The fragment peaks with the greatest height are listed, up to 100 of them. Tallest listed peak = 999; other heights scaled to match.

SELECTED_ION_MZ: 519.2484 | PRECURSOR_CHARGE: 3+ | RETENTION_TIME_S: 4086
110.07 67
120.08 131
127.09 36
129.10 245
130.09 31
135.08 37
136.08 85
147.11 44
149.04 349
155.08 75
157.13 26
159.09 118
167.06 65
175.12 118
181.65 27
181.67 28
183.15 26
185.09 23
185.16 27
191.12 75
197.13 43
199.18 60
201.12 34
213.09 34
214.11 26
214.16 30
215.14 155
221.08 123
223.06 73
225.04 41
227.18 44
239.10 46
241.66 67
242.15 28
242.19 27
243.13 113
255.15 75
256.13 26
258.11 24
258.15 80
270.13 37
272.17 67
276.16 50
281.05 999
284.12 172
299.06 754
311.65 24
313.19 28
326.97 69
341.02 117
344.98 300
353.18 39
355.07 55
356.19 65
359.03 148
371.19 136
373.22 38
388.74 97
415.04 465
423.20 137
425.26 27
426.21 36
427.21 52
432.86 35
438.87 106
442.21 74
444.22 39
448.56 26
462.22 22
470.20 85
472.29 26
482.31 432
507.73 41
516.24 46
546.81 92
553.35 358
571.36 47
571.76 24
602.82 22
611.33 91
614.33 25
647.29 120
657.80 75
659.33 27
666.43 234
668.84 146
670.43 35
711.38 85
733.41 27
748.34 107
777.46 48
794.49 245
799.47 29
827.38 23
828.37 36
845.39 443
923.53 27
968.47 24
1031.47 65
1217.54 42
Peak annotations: y1 175.12, y3 427.21, y3^2 214.11, y5 647.29, y6 748.34, y7 845.39, y7^2 423.20, y8 1031.47, y8^2 516.24, y10 1217.54, y11^2 657.80, y11^3 438.87, b3 242.15, y7-H2O 827.38, y7-NH3 828.37, y8-NH3^2 507.73, y9-H2O^2 571.76, a3 214.16, imm H 110.07, imm Y 136.08, imm W 159.09
Peptide call: AGLPGEWPTGYHDR
Posterior probability: 99%
Modified residues: none; Mass error: +1.2 ppm; From protein: Nitrate reductase alpha subunit (narG, P9WJQ3); Precursor neutral mass: 1554.723 Da; Order not shown by the fragments: A1-L3, G5-E6, G10-Y11, H12-D13
Probably mixed in: LEQLAPLPR/2 at m/z 518.81, with b2 243.13, y2 272.17, b3 371.19, y4 482.31, y5 553.35, y6 666.43, y7 794.49, y8 923.53

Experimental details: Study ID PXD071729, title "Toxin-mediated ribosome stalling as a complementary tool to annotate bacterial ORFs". The sample comes from Mycobacterium tuberculosis H37Rv. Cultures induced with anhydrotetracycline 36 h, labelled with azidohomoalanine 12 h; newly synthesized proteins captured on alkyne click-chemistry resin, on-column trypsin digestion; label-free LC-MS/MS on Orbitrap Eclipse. Enzyme used for proteolysis: trypsin. Instrument | Orbitrap Eclipse.